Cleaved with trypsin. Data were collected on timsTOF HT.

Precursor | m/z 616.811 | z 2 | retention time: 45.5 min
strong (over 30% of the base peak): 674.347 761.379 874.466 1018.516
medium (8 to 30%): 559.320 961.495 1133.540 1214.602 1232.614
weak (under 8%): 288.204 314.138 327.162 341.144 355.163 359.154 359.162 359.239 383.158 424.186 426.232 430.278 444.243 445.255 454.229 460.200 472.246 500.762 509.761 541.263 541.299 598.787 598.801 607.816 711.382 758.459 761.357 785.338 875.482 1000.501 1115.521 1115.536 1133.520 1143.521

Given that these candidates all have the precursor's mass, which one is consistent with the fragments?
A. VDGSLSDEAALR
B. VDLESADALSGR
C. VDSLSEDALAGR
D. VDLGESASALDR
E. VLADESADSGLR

A - VDGSLSDEAALR.

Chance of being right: 99%
Identified fragments:
- 288.204: y2
- 359.239: y3
- 430.278: y4
- 559.320: y5
- 674.347: y6
- 761.379: y7
- 874.466: y8
- 961.495: y9
- 1018.516: y10
- 509.761: y10 2+
- 1133.540: y11
- 359.154: b4
- 472.246: b5
- 1000.501: y10-H2O
- 500.762: y10-H2O 2+
- 1115.536: y11-H2O
- 341.144: b4-H2O
- 454.229: b5-H2O
- 541.263: b6-H2O
- 785.338: b8-H2O
- 444.243: a5
- 1232.614: precursor